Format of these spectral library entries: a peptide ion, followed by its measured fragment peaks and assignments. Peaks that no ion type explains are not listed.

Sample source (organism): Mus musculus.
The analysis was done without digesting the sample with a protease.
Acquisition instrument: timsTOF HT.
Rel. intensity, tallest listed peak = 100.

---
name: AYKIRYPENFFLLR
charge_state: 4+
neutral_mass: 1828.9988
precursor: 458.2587
moz: [288.1999, 384.2610, 401.2867, 502.2691, 511.2767, 548.3561, 568.3010, 632.3912, 633.3206, 795.4514]
abundance: [35.6, 10.2, 100.0, 6.5, 22.5, 39.8, 27.0, 5.5, 7.1, 6.0]
ann: ["y2", "y3-17", "y3", "b8-18(2+)", "b8(2+)", "y4", "b9(2+)", "b5", "b10-17(2+)", "b6"]
P(correct): 99%

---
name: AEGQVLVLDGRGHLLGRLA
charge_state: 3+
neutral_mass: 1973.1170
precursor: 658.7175
moz: [240.0943, 258.1079, 315.1311, 386.1631, 485.2389, 525.3195, 582.8344, 592.0170, 635.0339, 639.3773, 688.9133, 745.4547, 745.9521, 794.9843, 859.0111, 879.0157, 887.5217, 952.0474]
abundance: [7.4, 7.4, 7.0, 10.4, 9.5, 28.4, 15.4, 10.1, 8.3, 57.6, 65.9, 89.5, 100.0, 83.3, 13.4, 9.2, 54.0, 10.4]
ann: ["b3-18", "b3", "int EGQ", "b4", "b5", "y10(2+)", "y11(2+)", "y17(3+)", "y18(3+)", "y12(2+)", "y13(2+)", "y14(2+)", "y14(2+) iso1", "y15(2+)", "y16(2+)", "y17-17(2+)", "y17(2+)", "y18(2+)"]
P(correct): 99%

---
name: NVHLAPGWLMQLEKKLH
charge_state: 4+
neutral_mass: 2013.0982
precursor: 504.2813
moz: [186.1226, 351.1811, 439.2671, 448.2654, 464.2616, 518.2705, 525.3483, 535.3028, 570.3284, 620.3485, 689.3749, 864.4721, 1026.5592]
abundance: [13.1, 52.1, 10.4, 10.4, 40.0, 11.5, 11.5, 100.0, 24.6, 13.5, 19.0, 11.8, 10.5]
ann: ["a2", "b3", "y7-18(2+)", "y7(2+)", "b4", "b5-17", "y4", "b5", "y9(2+)", "b16(3+)", "b7", "b15-18(2+)", "y8"]
P(correct): 99%

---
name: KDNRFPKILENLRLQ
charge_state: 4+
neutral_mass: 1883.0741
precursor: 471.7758
moz: [322.6594, 384.2348, 416.2627, 435.2371, 443.7491, 467.5160, 467.7693, 491.2823, 491.7724, 497.2467, 500.2919, 513.2773, 529.3476, 533.2505, 542.3087, 547.6628, 626.3636, 643.3890, 755.4097, 758.3951, 772.4299, 885.5127]
abundance: [16.6, 17.1, 38.1, 90.1, 35.9, 16.2, 22.1, 20.4, 39.8, 14.4, 20.6, 23.3, 100.0, 14.1, 15.4, 19.7, 47.4, 66.1, 45.9, 36.0, 68.5, 15.8]
ann: ["b5-17(2+)", "int NLR", "y3", "b7-17(2+)", "b7(2+)", "prec-17(4+)", "prec-17(4+) iso1", "b8-18(2+)", "b8-17(2+)", "b4-17", "b8(2+)", "int ENLR", "y4", "int DNRF", "b13(3+)", "y13(3+)", "y5-17", "y5", "y6-17", "b6", "y6", "y7"]
P(correct): 99%

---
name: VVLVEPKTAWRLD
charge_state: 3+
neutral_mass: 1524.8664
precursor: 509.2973
moz: [229.1154, 436.7384, 493.7755, 549.2907, 607.8294, 660.3423, 664.3767, 713.9016, 761.3925, 986.5434]
abundance: [5.2, 4.3, 43.6, 39.3, 15.3, 8.5, 100.0, 16.9, 20.3, 24.3]
ann: ["y2-18", "y7-17(2+)", "y8(2+)", "y9-18(2+)", "y10(2+)", "y5", "y11(2+)", "y12(2+)", "y6", "y8"]
P(correct): 99%

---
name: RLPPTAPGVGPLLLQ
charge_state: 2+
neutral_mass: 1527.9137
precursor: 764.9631
moz: [260.1580, 270.1928, 373.2446, 473.7732, 522.3043, 569.8378, 578.8464, 583.3794, 635.3876, 636.3835, 640.4136, 691.9314, 889.5211, 893.5408, 946.5447, 947.5704, 1156.6747, 1269.7572]
abundance: [30.1, 22.5, 20.1, 26.2, 38.3, 10.7, 52.9, 17.8, 64.1, 100.0, 20.5, 26.3, 36.6, 26.8, 43.1, 8.6, 9.8, 27.3]
ann: ["y2", "b2", "y3", "b10(2+)", "b11(2+)", "b12-18(2+)", "b12(2+)", "y5", "b13(2+)", "b6", "y6", "b14(2+)", "b9", "y9", "b10", "y10-17", "b12", "b13"]
P(correct): 99%